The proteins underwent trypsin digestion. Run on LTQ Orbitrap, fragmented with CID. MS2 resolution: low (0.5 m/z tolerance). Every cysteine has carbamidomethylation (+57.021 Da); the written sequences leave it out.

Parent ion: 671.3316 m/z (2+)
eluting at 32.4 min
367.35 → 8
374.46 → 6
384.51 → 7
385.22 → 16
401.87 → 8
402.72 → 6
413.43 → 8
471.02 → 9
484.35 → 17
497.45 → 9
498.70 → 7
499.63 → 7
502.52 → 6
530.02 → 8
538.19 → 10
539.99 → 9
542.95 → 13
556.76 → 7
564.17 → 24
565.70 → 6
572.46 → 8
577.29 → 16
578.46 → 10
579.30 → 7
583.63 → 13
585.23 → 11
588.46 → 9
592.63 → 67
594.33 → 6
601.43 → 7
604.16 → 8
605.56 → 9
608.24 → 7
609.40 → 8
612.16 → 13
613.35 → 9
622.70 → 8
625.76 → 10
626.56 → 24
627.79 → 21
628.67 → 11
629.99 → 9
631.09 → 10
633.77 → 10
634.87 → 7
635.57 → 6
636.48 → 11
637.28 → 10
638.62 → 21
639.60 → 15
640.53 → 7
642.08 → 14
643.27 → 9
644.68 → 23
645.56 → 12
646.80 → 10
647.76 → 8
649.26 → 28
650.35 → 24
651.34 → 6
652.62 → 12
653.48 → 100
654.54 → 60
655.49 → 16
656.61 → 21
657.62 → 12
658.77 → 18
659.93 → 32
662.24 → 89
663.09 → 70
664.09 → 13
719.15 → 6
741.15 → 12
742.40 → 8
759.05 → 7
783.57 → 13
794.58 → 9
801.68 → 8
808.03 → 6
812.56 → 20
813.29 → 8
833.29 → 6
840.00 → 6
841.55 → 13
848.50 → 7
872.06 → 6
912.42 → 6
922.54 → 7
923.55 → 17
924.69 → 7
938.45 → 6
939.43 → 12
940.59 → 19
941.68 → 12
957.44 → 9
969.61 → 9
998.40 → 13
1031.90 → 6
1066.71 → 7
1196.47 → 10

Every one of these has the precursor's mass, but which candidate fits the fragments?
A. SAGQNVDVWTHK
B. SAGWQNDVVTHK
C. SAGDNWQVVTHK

The answer is B, SAGWQNDVVTHK. Matched ions (b and y): 7 for A, 14 for B and 9 for C.

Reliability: 99%
Annotated peaks: 662.24 [parent-H2O^2+]; 592.63 [y10^2+]; 812.56 [y7]; 940.59 [y8]; 923.55 [y8-NH3]; 484.35 [y4]; 385.22 [y3]; 941.68 [y8 isotope]; 939.43 [b9-H2O]; 957.44 [b9]; 471.02 [y8^2+]; 367.35 [y3-H2O]; 924.69 [y8-NH3 isotope]; 922.54 [y8-H2O]